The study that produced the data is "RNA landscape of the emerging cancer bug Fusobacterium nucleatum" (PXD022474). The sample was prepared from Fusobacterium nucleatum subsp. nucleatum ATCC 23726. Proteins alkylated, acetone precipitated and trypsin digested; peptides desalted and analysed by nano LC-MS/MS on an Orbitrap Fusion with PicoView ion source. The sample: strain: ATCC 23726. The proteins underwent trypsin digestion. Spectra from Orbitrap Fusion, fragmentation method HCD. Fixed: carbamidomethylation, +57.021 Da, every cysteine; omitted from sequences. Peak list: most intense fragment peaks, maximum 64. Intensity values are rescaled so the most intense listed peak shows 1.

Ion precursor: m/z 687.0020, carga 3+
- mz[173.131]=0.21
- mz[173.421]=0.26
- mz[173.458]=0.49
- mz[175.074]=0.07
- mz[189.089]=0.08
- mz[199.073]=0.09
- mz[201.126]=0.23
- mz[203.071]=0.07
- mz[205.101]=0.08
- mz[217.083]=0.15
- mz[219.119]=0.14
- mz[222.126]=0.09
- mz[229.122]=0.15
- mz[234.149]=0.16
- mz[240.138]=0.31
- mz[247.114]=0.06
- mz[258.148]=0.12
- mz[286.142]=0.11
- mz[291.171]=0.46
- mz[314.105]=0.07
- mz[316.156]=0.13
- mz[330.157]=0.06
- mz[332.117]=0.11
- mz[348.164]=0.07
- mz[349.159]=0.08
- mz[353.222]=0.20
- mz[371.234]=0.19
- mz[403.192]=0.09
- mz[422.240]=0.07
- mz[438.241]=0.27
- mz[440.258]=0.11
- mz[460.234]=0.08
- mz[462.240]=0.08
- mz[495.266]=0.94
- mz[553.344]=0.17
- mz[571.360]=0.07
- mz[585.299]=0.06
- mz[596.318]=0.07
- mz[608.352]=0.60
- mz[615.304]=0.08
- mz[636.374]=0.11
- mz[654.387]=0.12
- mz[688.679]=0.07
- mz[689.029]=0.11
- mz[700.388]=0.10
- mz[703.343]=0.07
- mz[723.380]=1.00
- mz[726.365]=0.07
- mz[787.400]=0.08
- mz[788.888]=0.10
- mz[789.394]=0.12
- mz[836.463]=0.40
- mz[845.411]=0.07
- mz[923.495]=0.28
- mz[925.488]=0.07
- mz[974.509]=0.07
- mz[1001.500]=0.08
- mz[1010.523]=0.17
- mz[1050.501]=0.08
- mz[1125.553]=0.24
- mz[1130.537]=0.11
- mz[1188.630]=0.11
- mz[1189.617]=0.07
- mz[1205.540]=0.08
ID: EKISLM(+15.99)SEDSSLDIGFGSK
Probability correct: 0.99
Mods: oxidation on M6
Calculated mass: 2057.9827 Da
Precursor error: +0.7 ppm
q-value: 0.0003
Source protein: FAD dependent oxidoreductase (fixC, D5REM2)
Location: 75-93
Taxon: Fusobacterium nucleatum
Neutral mass: 2057.984 Da
Residues whose order the peaks leave open: E1-K2, S4-L5, M6-E8, S18-K19
Peak annotations: IS-CO internal at 173.131, SS internal at 175.074, SE-CO internal at 189.089, SE-H2O internal at 199.073, IS internal at 201.126, DS internal at 203.071, GF internal at 205.101, SE internal at 217.083, LD internal at 229.122, y2 at 234.149, b2-H2O at 240.138, b2 at 258.148, DIG internal at 286.142, y3 at 291.171, SLD internal at 316.156, SLM(+15.99) internal at 348.164, b3-H2O at 353.222, b3 at 371.234, y4 at 438.241, b4-H2O at 440.258, y5 at 495.266, b5-H2O at 553.344, b5 at 571.360, y6 at 608.352, b6-CH4SO at 654.387, b6-H2O at 700.388, y7 at 723.380, y8 at 836.463, y9 at 923.495, y10 at 1010.523, y11 at 1125.553, b11-H2O at 1205.540